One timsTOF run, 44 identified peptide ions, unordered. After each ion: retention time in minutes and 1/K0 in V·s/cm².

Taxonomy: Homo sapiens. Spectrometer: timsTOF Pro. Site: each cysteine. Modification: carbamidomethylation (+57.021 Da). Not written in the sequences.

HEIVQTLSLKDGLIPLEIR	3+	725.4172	79.6	0.996
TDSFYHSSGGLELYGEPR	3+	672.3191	55.2	0.955
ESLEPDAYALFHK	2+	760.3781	60.8	1.035
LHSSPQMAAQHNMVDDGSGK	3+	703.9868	26.1	0.877
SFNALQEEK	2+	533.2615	31.7	0.870
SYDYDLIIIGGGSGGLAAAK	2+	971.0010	81.0	1.138
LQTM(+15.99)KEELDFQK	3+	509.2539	34.2	0.807
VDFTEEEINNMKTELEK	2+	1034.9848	67.8	1.253
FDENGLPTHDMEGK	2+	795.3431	40.1	1.019
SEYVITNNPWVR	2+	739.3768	61.9	1.033
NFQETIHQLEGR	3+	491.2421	50.3	0.772
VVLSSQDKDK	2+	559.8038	9.3	0.916
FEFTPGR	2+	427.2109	40.2	0.775
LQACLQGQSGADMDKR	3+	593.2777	30.7	0.877
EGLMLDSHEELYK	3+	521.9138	51.3	0.820
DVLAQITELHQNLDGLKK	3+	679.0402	71.5	0.912
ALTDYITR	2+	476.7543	48.1	0.828
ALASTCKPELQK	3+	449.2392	24.7	0.794
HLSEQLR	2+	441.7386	13.3	0.808
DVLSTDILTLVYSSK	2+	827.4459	102.3	1.069
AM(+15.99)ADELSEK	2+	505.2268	18.0	0.836
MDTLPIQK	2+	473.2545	39.0	0.816
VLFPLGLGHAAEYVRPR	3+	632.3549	66.9	0.954
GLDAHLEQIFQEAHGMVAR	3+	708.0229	78.2	0.965
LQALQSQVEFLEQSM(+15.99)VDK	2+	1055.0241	71.1	1.221
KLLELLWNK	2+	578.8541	63.1	0.900
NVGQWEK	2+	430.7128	21.0	0.765
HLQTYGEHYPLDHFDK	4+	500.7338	39.3	0.792
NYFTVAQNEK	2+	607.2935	37.6	0.927
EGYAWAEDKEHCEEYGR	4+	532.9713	34.3	0.842
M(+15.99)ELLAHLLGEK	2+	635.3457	60.3	0.949
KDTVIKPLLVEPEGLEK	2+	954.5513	56.0	1.158
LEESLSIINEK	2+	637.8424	53.3	0.955
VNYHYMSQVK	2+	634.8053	28.3	0.935
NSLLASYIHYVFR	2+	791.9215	86.2	1.116
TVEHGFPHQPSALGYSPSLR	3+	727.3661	47.8	0.910
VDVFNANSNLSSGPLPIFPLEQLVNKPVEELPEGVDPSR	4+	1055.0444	105.7	1.042
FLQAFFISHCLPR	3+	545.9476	73.2	0.821
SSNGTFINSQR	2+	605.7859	29.2	0.897
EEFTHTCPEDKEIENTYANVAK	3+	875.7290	47.7	0.982
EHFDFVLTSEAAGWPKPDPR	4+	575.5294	69.6	0.897
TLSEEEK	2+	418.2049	8.9	0.778
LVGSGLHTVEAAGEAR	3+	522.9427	36.9	0.847
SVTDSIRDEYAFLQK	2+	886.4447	64.4	1.115